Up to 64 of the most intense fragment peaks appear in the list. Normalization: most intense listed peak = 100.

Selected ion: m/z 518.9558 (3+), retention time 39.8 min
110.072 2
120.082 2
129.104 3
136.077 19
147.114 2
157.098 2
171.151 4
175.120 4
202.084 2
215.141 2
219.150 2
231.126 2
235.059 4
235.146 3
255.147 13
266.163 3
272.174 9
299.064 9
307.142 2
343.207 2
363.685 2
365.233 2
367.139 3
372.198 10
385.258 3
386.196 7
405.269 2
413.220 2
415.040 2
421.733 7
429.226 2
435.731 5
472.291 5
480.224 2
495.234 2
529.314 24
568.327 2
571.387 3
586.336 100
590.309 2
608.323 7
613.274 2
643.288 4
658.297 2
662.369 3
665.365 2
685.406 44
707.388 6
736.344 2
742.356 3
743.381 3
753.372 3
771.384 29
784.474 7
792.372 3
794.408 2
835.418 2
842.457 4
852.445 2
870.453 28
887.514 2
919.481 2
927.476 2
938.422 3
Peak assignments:
175.12 y1 +R
272.17 y2 +P
385.26 y3 +I
472.29 y4 +S
529.31 y5 +G
586.34 y6 +G
685.41 y7 +V
343.21 y7 2+
784.47 y8 +V
266.16 b2 +KH
495.23 b5 +GGD
608.32 b6 +L
771.38 b7 +Y
386.20 b7 2+
870.45 b8 +V
435.73 b8 2+
255.15 y2-NH3
568.33 y6-H2O
590.31 b6-H2O
753.37 b7-H2O
852.45 b8-H2O
842.46 a8
129.10 int VG-CO
157.10 int VG
202.08 int GGS
367.14 int HGGD
110.07 H immonium
136.08 Y immonium
Candidates, best first:
1. KHGGDLYVVGGSIPR	99%
Bonds covered: 11 of 14
From protein: Kelch repeat and BTB domain-containing protein 4 (KBTBD4, Q9NVX7)
Protein positions: 298-312
Stretches of unproven order: K1-H2, G3-D5

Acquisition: Taxon: Homo sapiens. Peptide fragmentation: HCD.